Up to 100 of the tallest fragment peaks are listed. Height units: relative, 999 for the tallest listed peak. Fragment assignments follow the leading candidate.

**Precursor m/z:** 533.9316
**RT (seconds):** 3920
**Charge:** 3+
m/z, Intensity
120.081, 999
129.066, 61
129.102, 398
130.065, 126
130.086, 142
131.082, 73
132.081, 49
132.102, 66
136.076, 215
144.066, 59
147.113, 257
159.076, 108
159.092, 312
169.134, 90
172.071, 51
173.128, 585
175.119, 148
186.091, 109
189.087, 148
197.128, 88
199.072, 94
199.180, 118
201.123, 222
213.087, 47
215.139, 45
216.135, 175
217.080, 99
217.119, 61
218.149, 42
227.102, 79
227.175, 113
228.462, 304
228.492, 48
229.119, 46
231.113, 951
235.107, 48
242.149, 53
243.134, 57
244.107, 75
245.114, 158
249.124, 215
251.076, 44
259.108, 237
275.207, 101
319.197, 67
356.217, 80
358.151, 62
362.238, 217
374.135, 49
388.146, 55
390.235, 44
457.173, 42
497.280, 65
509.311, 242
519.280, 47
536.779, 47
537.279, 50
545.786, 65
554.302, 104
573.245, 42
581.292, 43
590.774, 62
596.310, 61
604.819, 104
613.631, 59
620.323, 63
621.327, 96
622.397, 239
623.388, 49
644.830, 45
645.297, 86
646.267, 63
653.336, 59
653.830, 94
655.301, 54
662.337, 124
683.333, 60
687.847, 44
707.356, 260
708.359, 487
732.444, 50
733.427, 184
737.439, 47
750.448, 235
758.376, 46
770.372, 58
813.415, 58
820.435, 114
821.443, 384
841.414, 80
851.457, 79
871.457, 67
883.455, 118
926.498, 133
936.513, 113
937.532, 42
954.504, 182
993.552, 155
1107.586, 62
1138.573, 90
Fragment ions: Imm-F at 120.08 | y(1)-H2O at 129.10 | y(1)-NH3 at 130.09 | y(1) at 147.11 | Imm-W at 159.09 | a(2) at 249.12 | b(2)-H2O at 259.11 | y(2) at 275.21 | int(NGW) at 358.15 | y(3) at 362.24 | b(3)-H2O at 374.14 | int(DTNG) at 388.15 | y(8)++ at 497.28 | y(4) at 509.31 | y(9)-NH3++ at 545.79 | y(9)++ at 554.30 | y(10)-NH3++ at 596.31 | y(10)++ at 604.82 | y(5) at 622.40 | y(11)-H2O++ at 653.34 | y(11)-NH3++ at 653.83 | y(11)++ at 662.34 | y(6)-H2O at 732.44 | y(6)-NH3 at 733.43 | y(6) at 750.45 | y(7) at 936.51 | y(8) at 993.55 | y(9) at 1107.59
Top candidate: EFDTNGWQLFSKK (prob. 99%)
Mods: none
Chemical formula: C74H106N18O22
Error: +0.0 ppm
Backbone bonds with an ion: 11 of 12
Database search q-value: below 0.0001
From protein: Sentrin-specific protease 1 (SENP1, Q9P0U3)
Organism: Homo sapiens
Observed mass: 1598.773 Da
Order taken from the database: E1-F2

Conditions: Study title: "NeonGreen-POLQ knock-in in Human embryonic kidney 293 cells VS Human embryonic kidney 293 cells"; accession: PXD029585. Sample organism: Homo sapiens. Experimental condition: strain: HEK-293T; material: nuclear extract; extract: mNeonGreen-Trap immunoprecipitation. Digested with trypsin. Precursors were fragmented using HCD; instrument: Orbitrap Exploris 480.